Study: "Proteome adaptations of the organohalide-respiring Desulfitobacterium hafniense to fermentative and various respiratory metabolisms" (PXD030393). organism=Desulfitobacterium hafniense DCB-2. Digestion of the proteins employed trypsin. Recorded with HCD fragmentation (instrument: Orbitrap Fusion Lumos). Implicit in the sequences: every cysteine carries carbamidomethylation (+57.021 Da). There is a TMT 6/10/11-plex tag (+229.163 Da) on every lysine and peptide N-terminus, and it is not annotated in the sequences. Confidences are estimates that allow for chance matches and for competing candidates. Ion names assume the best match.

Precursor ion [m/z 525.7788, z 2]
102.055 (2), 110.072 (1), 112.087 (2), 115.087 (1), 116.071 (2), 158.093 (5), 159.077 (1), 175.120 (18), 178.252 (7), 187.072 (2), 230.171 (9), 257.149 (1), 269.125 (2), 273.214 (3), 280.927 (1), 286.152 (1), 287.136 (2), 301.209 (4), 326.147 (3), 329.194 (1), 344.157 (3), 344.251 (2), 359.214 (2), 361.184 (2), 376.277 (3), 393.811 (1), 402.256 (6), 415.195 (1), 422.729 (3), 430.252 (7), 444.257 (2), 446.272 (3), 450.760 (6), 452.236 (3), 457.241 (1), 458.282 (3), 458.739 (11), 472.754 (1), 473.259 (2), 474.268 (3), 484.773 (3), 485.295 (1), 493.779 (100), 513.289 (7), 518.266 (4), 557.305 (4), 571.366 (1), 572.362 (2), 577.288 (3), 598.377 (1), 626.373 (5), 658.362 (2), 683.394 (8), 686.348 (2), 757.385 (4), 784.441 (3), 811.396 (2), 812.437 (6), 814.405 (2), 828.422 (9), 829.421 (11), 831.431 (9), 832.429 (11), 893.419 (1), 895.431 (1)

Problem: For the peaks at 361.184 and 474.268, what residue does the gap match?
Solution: Gap 113.084: leucine or isoleucine (L/I), residue mass 113.084.

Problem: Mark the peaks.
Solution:
175.120 y1 +R
361.184 y3 +GE
474.268 y4 +L
301.209 b1 +A
430.252 b2 +E
577.288 b3 +M[Oxidation]
158.093 y1-NH3
286.152 y2-H2O
287.136 y2-NH3
344.157 y3-NH3
457.241 y4-NH3
557.305 y5-CH4SO
686.348 y6-CH4SO
513.289 b3-CH4SO
626.373 b4-CH4SO
683.394 b5-CH4SO
812.437 b6-CH4SO
273.214 a1
402.256 a2
493.779 parent-CH4SO 2+
102.055 imm. E
112.087 imm. R-NH3
230.171 whole tag

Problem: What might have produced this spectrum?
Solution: AEM[Oxidation]LGER [99%]